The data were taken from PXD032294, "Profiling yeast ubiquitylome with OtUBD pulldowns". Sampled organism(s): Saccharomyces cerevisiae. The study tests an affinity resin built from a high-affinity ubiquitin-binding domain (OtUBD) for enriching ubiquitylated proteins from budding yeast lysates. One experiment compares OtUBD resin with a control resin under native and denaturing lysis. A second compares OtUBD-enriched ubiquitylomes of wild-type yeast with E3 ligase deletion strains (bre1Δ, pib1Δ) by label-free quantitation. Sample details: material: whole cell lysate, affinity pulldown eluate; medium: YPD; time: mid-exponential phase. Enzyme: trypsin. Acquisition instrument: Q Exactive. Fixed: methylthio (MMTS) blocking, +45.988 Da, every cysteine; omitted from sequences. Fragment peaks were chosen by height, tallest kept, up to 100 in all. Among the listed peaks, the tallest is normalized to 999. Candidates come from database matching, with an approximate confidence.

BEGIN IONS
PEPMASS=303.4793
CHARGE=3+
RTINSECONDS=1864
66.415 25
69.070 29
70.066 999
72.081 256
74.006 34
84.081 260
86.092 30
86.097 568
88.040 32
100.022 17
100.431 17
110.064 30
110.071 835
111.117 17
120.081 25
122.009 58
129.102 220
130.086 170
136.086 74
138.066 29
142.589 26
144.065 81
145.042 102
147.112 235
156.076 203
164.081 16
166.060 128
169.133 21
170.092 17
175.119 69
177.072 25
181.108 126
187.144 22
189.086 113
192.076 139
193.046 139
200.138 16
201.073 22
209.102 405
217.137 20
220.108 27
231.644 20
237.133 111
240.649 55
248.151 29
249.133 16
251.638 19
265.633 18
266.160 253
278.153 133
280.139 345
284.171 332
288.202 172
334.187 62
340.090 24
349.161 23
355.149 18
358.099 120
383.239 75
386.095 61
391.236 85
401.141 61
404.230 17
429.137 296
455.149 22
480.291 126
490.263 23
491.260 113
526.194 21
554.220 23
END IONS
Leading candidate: AHACPVHK
Confidence in the match: high
Not ruled out: none close
Modifications: only the fixed ones
Formula: C38H61N13O9S2
Mass error: +0.4 ppm
Cleavages seen: 6 of 7
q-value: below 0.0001
Protein match: Protein LDB19 (LDB19, Q12502)
Location: 336-343
Order taken from the database: A1-H2
Annotated peaks: 147.11 [y1]; 284.17 [y2]; 142.59 [y2++]; 383.24 [y3]; 480.29 [y4]; 240.65 [y4++]; 209.10 [b2]; 280.14 [b3]; 429.14 [b4]; 129.10 [y1-H2O]; 130.09 [y1-NH3]; 266.16 [y2-H2O]; 181.11 [a2]; 401.14 [a4]; 237.13 [int(VH)]; 334.19 [int(PVH)]; 358.10 [int(HAC)]; 455.15 [int(HACP)]; 70.07 [imm. P]; 72.08 [imm. V]; 84.08 [imm. K-NH3]; 110.07 [imm. H]